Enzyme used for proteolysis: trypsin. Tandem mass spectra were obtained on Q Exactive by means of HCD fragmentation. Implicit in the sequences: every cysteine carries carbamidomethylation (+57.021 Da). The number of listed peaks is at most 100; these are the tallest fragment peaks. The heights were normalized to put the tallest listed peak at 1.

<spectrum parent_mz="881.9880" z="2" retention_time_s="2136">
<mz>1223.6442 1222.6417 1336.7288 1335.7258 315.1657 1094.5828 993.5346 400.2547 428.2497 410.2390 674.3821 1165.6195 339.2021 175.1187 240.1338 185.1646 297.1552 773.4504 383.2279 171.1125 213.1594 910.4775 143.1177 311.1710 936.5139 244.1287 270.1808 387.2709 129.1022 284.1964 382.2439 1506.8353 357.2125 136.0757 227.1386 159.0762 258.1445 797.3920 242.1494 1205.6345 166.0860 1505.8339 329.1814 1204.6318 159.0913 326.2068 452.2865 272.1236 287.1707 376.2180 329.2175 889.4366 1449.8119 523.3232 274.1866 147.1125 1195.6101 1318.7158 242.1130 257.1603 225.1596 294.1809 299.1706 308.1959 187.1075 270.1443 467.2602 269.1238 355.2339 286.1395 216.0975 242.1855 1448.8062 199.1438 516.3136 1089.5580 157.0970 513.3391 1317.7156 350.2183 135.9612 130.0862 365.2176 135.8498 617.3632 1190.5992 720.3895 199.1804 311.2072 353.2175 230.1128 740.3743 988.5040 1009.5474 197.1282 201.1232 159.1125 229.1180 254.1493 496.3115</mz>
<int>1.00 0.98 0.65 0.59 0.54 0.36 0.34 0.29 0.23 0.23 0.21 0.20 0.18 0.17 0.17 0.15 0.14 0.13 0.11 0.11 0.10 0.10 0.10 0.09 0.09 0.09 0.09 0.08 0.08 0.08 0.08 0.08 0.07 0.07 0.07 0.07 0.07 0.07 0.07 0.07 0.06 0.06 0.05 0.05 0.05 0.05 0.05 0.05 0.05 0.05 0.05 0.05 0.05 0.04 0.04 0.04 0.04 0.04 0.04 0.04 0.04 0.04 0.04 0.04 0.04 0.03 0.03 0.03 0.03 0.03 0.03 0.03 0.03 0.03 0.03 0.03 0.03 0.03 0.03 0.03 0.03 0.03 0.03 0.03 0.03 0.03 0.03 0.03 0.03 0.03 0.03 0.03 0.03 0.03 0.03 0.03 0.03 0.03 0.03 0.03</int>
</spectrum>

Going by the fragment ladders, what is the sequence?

Taking the precursor at m/z 881.9880 with its charge of 2+, we get a neutral mass of 1761.961 Da.

Starting from water plus a proton (19.018), the y series reads from the C-terminus:
y1 175.1187: +156.1009 = R
y2 274.1866: +99.0679 = V
y3 387.2709: +113.0843 = L/I
y4 516.3136: +129.0427 = E
y5 617.3632: +101.0496 = T
y6 674.3821: +57.0189 = G
y7 773.4504: +99.0683 = V
y8 936.5139: +163.0635 = Y
y9 993.5346: +57.0207 = G
y10 1094.5828: +101.0482 = T
y11 1165.6195: +71.0367 = A
y12 1222.6417: +57.0222 = G
y13 1335.7258: +113.0841 = L/I
y14 1448.8062: +113.0804 = L/I
y15 1505.8339: +57.0277 = G
The whole peptide (MH+) lies 257.13 above the last y ion, matching possibly A + W, or E + K, or R + T (order not shown)

Take a proton (1.007) as the start and read the b series from the N-terminus:
b2 159.0762: +158.0689 = possibly A + S, or G + T (order not shown)
b3 258.1445: +99.0683 = V
b4 315.1657: +57.0212 = G
b5 428.2497: +113.0840 = L/I

Combined: <158.0689>VGLLGATGYVGTELVR. These steps give only the mass of each gap. Read L as L or I.

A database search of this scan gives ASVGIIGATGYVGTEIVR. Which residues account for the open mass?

158.0689: AS, 158.069 by calculation
The peptide's calculated mass is 1761.962 Da.

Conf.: 99%
Fragment matches:
y1: 175.1187
y2: 274.1866
y3: 387.2709
y4: 516.3136
y5: 617.3632
y6: 674.3821
y7: 773.4504
y8: 936.5139
y9: 993.5346
y10: 1094.5828
y11: 1165.6195
y12: 1222.6417
y13: 1335.7258
y14: 1448.8062
y15: 1505.8339
b2: 159.0762
b3: 258.1445
b4: 315.1657
b5: 428.2497
y2-17: 257.1603
y12-18: 1204.6318
y13-18: 1317.7156
b3-18: 240.1338
b4-18: 297.1552
b5-18: 410.2390
b6-18: 523.3232
a4: 287.1707
a5: 400.2547
internal VG-28: 129.1022
internal GI-28: 143.1177
internal VG: 157.0970
internal SV-28: 159.1125
internal GI: 171.1125
internal IV-28: 185.1646
internal SV: 187.1075
internal IV: 213.1594
internal GAT: 230.1128
internal IGA: 242.1494
internal SVG: 244.1287
internal VGI: 270.1808
internal GII: 284.1964
internal IIGA: 355.2339
internal SVGI: 357.2125
immonium Y: 136.0757
y12-18 13C: 1205.6345
y12 13C: 1223.6442
y13-18 13C: 1318.7158
y13 13C: 1336.7288
y14 13C: 1449.8119
y15 13C: 1506.8353